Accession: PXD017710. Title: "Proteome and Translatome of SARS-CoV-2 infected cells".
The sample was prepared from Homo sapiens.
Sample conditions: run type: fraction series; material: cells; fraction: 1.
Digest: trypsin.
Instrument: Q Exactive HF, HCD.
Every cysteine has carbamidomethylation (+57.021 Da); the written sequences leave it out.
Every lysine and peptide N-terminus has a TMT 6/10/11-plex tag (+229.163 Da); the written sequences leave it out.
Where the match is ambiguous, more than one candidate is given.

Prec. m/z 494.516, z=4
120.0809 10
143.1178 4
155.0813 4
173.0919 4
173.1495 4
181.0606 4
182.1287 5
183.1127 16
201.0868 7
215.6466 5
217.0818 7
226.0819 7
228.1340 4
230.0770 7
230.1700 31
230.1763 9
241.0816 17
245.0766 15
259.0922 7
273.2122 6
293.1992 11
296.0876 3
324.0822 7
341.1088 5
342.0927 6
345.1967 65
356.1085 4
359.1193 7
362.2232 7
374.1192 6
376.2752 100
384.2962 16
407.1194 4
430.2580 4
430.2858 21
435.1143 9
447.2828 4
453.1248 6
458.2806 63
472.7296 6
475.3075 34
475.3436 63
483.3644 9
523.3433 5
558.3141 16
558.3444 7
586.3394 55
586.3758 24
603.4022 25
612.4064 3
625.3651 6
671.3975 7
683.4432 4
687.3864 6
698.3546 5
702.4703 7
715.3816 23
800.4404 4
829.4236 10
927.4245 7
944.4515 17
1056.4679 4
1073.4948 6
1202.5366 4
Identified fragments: {"y1": 376.2752, "y2": 475.3436, "y3": 603.4022, "y4": 702.4703, "b1": 345.1967, "b2": 458.2806, "b3": 586.3394, "b4": 715.3816, "b5": 829.4236, "b6": 944.4515, "b7": 1073.4948, "b8": 1202.5366, "y3-NH3": 586.3758, "b4-NH3": 698.3546, "b6-NH3": 927.4245, "b7-NH3": 1056.4679, "a2": 430.2858, "a3": 558.3444, "a4": 687.3864, "int. EA-CO": 173.0919, "int. EA": 201.0868, "int. DE-CO": 217.0818, "int. VQ": 228.1340, "int. ND": 230.0770, "int. EE-H2O": 241.0816, "int. DE": 245.0766, "int. EE": 259.0922, "int. END-H2O": 341.1088, "int. DEE-H2O": 356.1085, "int. END": 359.1193, "int. DEE": 374.1192, "whole tag": 230.1700}
First choice: DIQENDEEAVQVK - 99%
Molecular formula: C78[13C]8H141N19[15N]2O31
Explained intensity: 72%
Bond coverage: 12 of 12
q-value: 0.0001
From protein: 26S proteasome non-ATPase regulatory subunit 11 (PSMD11, O00231)
Position in protein: 34-46
Organism: Homo sapiens